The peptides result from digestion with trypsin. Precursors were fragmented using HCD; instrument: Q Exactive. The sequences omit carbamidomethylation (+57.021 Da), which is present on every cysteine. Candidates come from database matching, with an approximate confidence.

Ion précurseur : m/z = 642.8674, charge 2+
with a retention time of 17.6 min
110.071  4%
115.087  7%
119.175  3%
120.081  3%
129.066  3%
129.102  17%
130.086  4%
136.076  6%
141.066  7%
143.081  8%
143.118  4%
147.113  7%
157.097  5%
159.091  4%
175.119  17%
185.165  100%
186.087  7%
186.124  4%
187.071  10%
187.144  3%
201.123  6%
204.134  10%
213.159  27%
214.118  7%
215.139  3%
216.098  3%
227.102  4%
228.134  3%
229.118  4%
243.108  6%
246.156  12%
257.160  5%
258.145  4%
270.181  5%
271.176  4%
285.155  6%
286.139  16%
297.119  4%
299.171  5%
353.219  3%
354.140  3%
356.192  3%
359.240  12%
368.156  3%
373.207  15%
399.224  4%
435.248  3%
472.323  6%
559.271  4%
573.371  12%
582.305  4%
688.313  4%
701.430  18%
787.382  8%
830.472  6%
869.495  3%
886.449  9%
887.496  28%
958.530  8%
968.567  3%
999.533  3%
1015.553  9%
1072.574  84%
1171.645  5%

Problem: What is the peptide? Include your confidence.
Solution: LVGGAGEQTIIAR [99%]

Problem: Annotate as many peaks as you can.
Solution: 175.119 is y1, 246.156 is y2, 359.240 is y3, 472.323 is y4, 573.371 is y5, 701.430 is y6, 830.472 is y7, 887.496 is y8, 958.530 is y9, 1015.553 is y10, 1072.574 is y11, 1171.645 is y12, 213.159 is b2, 270.181 is b3, 435.248 is y8-H2O^2+, 185.165 is a2, 129.066 is GA internal, 129.102 is VG-CO internal, 157.097 is VG internal, 186.087 is GGA internal, 187.071 is GE internal, 187.144 is TI-CO internal, 214.118 is VGG internal, 215.139 is TI internal, 243.108 is GGAG internal, 285.155 is VGGA internal

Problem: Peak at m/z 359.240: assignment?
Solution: mz=359.240; ion=y3; description=the last 3 residues (IAR), charge 1+

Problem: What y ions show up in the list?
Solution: y1, y2, y3, y4, y5, y6, y7, y8, y9, y10, y11 and y12.

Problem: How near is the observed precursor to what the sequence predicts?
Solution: The theoretical value, m/z 642.8672, yields a relative error of +0.4 ppm.

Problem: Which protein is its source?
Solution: Flotillin-like protein FloA (floA, A3DDR3, Acetivibrio thermocellus), residues 161 to 173.